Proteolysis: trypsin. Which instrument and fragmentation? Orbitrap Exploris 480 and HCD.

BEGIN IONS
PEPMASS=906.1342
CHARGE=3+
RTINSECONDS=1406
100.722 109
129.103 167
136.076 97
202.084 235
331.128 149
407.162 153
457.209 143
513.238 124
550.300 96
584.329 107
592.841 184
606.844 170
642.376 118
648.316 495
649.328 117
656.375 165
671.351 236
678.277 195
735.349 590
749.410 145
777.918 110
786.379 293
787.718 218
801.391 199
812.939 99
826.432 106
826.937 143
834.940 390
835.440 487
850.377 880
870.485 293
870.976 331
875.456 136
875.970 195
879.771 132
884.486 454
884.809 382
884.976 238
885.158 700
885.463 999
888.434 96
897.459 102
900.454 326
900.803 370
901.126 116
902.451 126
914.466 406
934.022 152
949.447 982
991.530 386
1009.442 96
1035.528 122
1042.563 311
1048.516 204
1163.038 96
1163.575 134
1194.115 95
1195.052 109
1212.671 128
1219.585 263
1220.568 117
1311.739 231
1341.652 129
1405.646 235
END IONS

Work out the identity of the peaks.
202.084 -> b2+; 331.128 -> b3+; 513.238 -> b5-H2O+; 550.300 -> b10++; 606.844 -> b11++; 648.316 -> y6+; 656.375 -> b12++; 671.351 -> y7-CH4SO+; 735.349 -> y7+; 749.410 -> b14++; 777.918 -> b15++; 786.379 -> y8-CH4SO+; 801.391 -> b7+; 826.432 -> b16-NH3++; 826.937 -> b16-NH3++ iso1; 834.940 -> b16++; 835.440 -> b16++ iso1; 850.377 -> y8+; 875.970 -> b17-NH3++; 884.486 -> b17++; 897.459 -> b8-NH3+; 900.454 -> p-NH3+++; 914.466 -> b8+; 934.022 -> b18++; 949.447 -> y9+; 991.530 -> b19++; 1042.563 -> b9+; 1048.516 -> y10+; 1212.671 -> b11+; 1219.585 -> y12+; 1311.739 -> b12+; 1341.652 -> y14-CH4SO+; 1405.646 -> y14+

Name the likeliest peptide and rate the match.
SNETVNRIKGLVGEGNVVDSPSAM[+15.9949]AR [99%]